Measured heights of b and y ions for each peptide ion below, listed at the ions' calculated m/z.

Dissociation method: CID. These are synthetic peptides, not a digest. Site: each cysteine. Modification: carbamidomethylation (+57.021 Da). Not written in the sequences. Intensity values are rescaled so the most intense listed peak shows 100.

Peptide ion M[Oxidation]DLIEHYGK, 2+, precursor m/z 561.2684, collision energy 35
204.134/11 <y2>
263.070/50 <b2>
317.153/4 <y5²⁺>
367.198/32 <y3>
373.695/3 <y6²⁺>
376.154/78 <b3>
378.173/1 <b6²⁺>
430.237/19 <y7²⁺>
487.751/3 <y8²⁺>
488.216/3 <b8²⁺>
489.238/22 <b4>
504.257/36 <y4>
618.280/11 <b5>
633.299/95 <y5>
746.383/100 <y6>
755.339/21 <b6>
859.467/56 <y7>
918.403/23 <b7>
974.494/11 <y8>
975.424/17 <b8>

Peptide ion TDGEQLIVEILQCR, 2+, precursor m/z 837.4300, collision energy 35
274.103/3 <b3>
335.150/10 <y2>
403.146/11 <b4>
463.208/36 <y3>
515.789/6 <y8²⁺>
531.205/13 <b5>
572.331/3 <y9²⁺>
576.292/33 <y4>
636.361/9 <y10²⁺>
644.289/22 <b6>
689.376/40 <y5>
700.882/3 <y11²⁺>
729.393/20 <y12²⁺>
757.373/36 <b7>
818.419/100 <y6>
856.441/13 <b8>
917.487/76 <y7>
985.484/32 <b9>
1030.571/24 <y8>
1098.568/38 <b10>
1143.655/23 <y9>
1211.652/28 <b11>
1271.714/8 <y10>
1339.710/1 <b12>
1499.741/9 <b13>

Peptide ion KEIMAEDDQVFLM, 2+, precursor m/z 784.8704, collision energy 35
258.145/2 <b2>
263.142/20 <y2>
371.229/9 <b3>
409.192/1 <b7²⁺>
410.211/17 <y3>
466.705/1 <b8²⁺>
502.269/18 <b4>
509.279/5 <y4>
530.734/2 <b9²⁺>
573.307/24 <b5>
580.269/9 <b10²⁺>
637.338/11 <y5>
653.803/87 <b11²⁺>
702.349/43 <b6>
710.345/100 <b12²⁺>
752.365/17 <y6>
817.376/10 <b7>
867.392/8 <y7>
932.403/11 <b8>
996.434/13 <y8>
1060.462/16 <b9>
1067.471/14 <y9>
1159.530/78 <b10>
1198.512/11 <y10>
1306.598/88 <b11>
1311.596/3 <y11>
1419.682/7 <b12>
1440.639/1 <y12>

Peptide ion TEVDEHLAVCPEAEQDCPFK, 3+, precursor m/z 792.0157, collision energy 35
231.098/1 <b2>
276.136/1 <y4²⁺>
294.181/1 <y2>
330.166/1 <b3>
356.151/1 <b6²⁺>
391.234/13 <y3>
397.679/1 <y6²⁺>
445.193/1 <b4>
448.211/2 <b8²⁺>
462.200/1 <y7²⁺>
497.719/7 <y8²⁺>
497.746/7 <b9²⁺>
551.265/14 <y4>
562.240/1 <y9²⁺>
574.235/1 <b5>
577.761/16 <b10²⁺>
610.766/92 <y10²⁺>
626.287/2 <b11²⁺>
666.292/12 <y5>
690.782/100 <y11²⁺>
690.809/100 <b12²⁺>
711.294/2 <b6>
726.327/21 <b13²⁺>
740.316/11 <y12²⁺>
775.834/7 <y13²⁺>
794.350/1 <y6>
824.378/4 <b7>
832.376/2 <y14²⁺>
854.878/7 <b15²⁺>
895.416/19 <b8>
900.906/1 <y15²⁺>
912.391/12 <b16²⁺>
923.393/21 <y7>
965.427/3 <y16²⁺>
992.407/24 <b17²⁺>
994.430/74 <y8>
994.484/74 <b9>
1022.941/9 <y17²⁺>
1072.475/26 <y18²⁺>
1123.472/4 <y9>
1154.515/43 <b10>
1220.525/40 <y10>
1251.567/1 <b11>
1380.556/5 <y11>
1380.610/5 <b12>
1451.647/1 <b13>
1479.624/1 <y12>
1550.661/1 <y13>
1580.690/1 <b14>
1663.745/1 <y14>
1823.775/1 <b16>

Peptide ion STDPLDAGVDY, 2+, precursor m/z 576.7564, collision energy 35
182.081/44 <y1>
189.087/1 <b2>
297.108/23 <y2>
304.114/4 <b3>
396.177/21 <y3>
401.167/8 <b4>
453.198/35 <y4>
514.251/65 <b5>
524.235/56 <y5>
629.278/46 <b6>
639.262/100 <y6>
700.315/43 <b7>
752.346/4 <y7>
757.336/33 <b8>
849.399/6 <y8>
856.405/36 <b9>
971.432/68 <b10>
1065.474/1 <y10>

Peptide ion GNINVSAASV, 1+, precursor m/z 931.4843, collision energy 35
276.155/1 <y3>
285.156/1 <b3>
347.193/1 <y4>
399.199/1 <b4>
434.225/6 <y5>
498.267/35 <b5>
533.293/31 <y6>
585.299/17 <b6>
647.336/33 <y7>
656.336/42 <b7>
727.373/91 <b8>
760.420/12 <y8>
814.405/100 <b9>
874.463/1 <y9>

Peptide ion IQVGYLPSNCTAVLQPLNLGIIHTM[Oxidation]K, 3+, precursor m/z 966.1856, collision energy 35
294.148/1 <y2>
323.173/1 <y5²⁺>
341.218/1 <b3>
395.196/1 <y3>
398.240/1 <b4>
408.226/1 <y7²⁺>
464.768/1 <y8²⁺>
521.789/1 <y9²⁺>
532.255/1 <y4>
561.303/3 <b5>
578.331/1 <y10²⁺>
626.858/3 <y11²⁺>
645.339/1 <y5>
674.387/8 <b6>
690.887/1 <y12²⁺>
747.429/1 <y13²⁺>
758.423/1 <y6>
771.440/1 <b7>
796.963/1 <y14²⁺>
815.444/2 <y7>
832.482/1 <y15²⁺>
858.472/1 <b8>
883.006/1 <y16²⁺>
928.528/3 <y8>
963.021/1 <y17²⁺>
972.515/1 <b9>
1020.042/1 <y18²⁺>
1042.571/1 <y9>
1063.558/2 <y19²⁺>
1112.085/100 <y20²⁺>
1132.546/1 <b10>
1155.655/1 <y10>
1168.627/25 <y21²⁺>
1233.593/1 <b11>
1250.159/7 <y22²⁺>
1252.708/5 <y11>
1278.669/33 <y23²⁺>
1302.204/1 <b24²⁺>
1304.630/1 <b12>
1328.203/38 <y24²⁺>
1375.722/1 <b25²⁺>
1380.767/1 <y12>
1403.699/1 <b13>
1493.851/1 <y13>
1516.783/1 <b14>
1592.919/1 <y14>
1644.841/1 <b15>
1741.894/1 <b16>
1765.004/1 <y16>
1854.978/1 <b17>
1925.035/1 <y17>

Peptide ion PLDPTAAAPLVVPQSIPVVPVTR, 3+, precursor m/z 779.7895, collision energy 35
276.167/1 <y2>
286.182/1 <y5²⁺>
326.171/2 <b3>
375.235/1 <y3>
384.242/6 <y7²⁺>
423.224/1 <b4>
440.784/3 <y8²⁺>
472.288/10 <y4>
484.300/2 <y9²⁺>
524.271/6 <b5>
548.330/1 <y10²⁺>
571.356/6 <y5>
595.309/4 <b6>
596.856/39 <y11²⁺>
646.390/6 <y12²⁺>
666.346/22 <b7>
737.383/24 <b8>
752.466/18 <y14²⁺>
767.477/100 <y7>
800.993/10 <y15²⁺>
836.511/6 <y16²⁺>
872.030/2 <y17²⁺>
907.549/1 <y18²⁺>
947.520/5 <b10>
967.594/2 <y9>
1006.599/4 <y20²⁺>
1046.588/15 <b11>
1095.652/4 <y10>
1120.654/2 <y22²⁺>
1145.656/55 <b12>
1192.705/10 <y11>
1242.709/2 <b13>
1291.773/1 <y12>
1370.768/1 <b14>
1570.884/4 <b16>